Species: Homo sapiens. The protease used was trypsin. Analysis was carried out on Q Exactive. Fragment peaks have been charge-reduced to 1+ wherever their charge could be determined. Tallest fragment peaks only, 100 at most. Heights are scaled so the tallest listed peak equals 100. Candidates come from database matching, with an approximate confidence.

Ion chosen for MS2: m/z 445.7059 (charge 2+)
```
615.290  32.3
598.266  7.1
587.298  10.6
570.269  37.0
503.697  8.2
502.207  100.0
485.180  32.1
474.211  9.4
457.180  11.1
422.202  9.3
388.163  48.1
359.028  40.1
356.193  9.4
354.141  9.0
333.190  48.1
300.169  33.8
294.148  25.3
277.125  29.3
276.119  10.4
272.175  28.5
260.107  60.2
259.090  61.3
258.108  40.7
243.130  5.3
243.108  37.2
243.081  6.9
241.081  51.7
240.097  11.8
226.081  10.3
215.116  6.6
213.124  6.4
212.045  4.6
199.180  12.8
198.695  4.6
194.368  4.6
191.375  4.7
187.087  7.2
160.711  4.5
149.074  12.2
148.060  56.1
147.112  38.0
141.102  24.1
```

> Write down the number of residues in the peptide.
Residues: 7.

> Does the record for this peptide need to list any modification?
Modifications to report: none.

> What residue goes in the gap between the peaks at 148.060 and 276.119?
Gap of 128.059 observed, consistent with residue mass 128.059 for glutamine (Q).

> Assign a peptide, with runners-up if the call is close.
  MQQNIQE | very strong

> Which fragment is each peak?
y1 at 148.060; b2-NH3 at 243.081; QN internal at 243.108; y2-H2O at 258.108; y2-NH3 at 259.090; b2 at 260.107; y2 at 276.119; QNI internal at 356.193; b3 at 388.163; a4 at 474.211; b4-NH3 at 485.180; b4 at 502.207; a5 at 587.298; b5-NH3 at 598.266; b5 at 615.290

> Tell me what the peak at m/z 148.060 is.
m/z 148.060, ion y1, the last residue (E), charge 1+.

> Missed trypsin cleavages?
No missed cleavages.

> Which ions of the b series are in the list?
b2, b3, b4 and b5.